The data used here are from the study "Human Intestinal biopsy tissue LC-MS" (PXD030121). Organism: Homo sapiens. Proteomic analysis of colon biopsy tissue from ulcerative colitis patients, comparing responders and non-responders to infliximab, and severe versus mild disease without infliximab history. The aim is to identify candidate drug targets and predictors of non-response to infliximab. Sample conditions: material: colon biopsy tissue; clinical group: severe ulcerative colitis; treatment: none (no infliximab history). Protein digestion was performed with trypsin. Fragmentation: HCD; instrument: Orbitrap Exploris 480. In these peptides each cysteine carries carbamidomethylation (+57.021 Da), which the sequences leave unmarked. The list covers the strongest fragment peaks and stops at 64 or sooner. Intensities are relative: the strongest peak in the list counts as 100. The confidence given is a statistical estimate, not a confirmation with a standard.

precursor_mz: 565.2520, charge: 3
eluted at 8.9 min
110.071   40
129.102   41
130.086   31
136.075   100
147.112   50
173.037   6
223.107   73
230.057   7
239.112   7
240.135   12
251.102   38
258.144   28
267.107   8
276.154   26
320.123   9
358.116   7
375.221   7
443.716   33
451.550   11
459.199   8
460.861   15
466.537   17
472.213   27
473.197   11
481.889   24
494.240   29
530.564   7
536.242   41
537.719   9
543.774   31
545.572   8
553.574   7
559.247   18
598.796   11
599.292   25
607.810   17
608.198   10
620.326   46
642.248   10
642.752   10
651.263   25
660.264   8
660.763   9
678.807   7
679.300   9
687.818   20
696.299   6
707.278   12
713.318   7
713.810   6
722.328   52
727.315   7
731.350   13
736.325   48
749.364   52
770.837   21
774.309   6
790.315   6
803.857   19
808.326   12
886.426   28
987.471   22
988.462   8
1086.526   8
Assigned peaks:
mz,ion
110.07,imm. H
129.10,y(1)-H2O
130.09,y(1)-NH3
136.08,imm. Y
147.11,y(1)
223.11,a(2)
230.06,internal-S[-18.0106]C
239.11,internal-TH
251.10,b(2)
258.14,y(2)-H2O
267.11,internal-HE
276.15,y(2)
320.12,b(3)
358.12,internal-S[-18.0106]CQ
375.22,y(3)
443.72,y(8)(2+)
473.20,b(8)(2+)
481.89,y(13)(3+)
494.24,y(9)(2+)
536.24,y(14)(3+)
537.72,b(9)(2+)
543.77,y(10)(2+)
559.25,prec-H2O(3+)
598.80,y(11)-H2O(2+)
599.29,y(11)-NH3(2+)
607.81,y(11)(2+)
620.33,y(6)
651.26,b(12)-H2O(2+)
660.26,b(12)(2+)
660.76,b(12)(2+) isotope
678.81,y(12)-H2O(2+)
679.30,y(12)-NH3(2+)
687.82,y(12)(2+)
707.28,b(6)
713.32,y(13)-H2O(2+)
713.81,y(13)-NH3(2+)
722.33,y(13)(2+)
731.35,y(7)-H2O
749.36,y(7)
790.32,b(7)-H2O
803.86,y(14)(2+)
808.33,b(7)
886.43,y(8)
987.47,y(9)
1086.53,y(10)
Proposed peptide: SYS[-18.0106]CQVTHEGSTVEK
Reliability: 0.90
Not ruled out: none close
PTMs: dehydration on S3; Formula: C70H108N20O27S; Cleavages seen: 12 of 14; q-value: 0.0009; Observed mass: 1692.734 Da